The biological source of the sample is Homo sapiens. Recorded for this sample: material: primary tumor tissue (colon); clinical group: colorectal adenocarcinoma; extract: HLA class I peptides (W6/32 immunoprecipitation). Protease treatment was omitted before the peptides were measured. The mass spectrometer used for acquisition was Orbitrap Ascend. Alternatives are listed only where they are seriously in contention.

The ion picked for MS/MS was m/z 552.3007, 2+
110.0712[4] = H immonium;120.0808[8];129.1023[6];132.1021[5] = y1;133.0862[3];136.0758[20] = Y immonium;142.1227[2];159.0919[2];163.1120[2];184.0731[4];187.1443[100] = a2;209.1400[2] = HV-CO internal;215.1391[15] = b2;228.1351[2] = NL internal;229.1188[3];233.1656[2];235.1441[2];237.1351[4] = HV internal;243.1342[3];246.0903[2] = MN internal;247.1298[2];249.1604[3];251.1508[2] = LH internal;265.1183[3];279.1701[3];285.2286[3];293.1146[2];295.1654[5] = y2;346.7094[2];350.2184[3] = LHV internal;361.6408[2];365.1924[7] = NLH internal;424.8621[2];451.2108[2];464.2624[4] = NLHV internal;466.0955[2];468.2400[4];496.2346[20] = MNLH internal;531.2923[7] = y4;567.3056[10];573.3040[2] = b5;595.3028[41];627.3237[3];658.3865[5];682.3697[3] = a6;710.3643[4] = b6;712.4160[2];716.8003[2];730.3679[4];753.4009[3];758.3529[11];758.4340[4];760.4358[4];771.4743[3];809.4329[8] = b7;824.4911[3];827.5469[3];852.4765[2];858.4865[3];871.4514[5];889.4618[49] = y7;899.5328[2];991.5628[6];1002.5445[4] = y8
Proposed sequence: TLMNLHVYI
Confidence in the match: secure
Modifications: none; Elemental formula: C51H82N12O13S; Mass error: +2.1 ppm; Intensity explained: 60%; Species: Homo sapiens; Order not shown by the fragments: M3-L5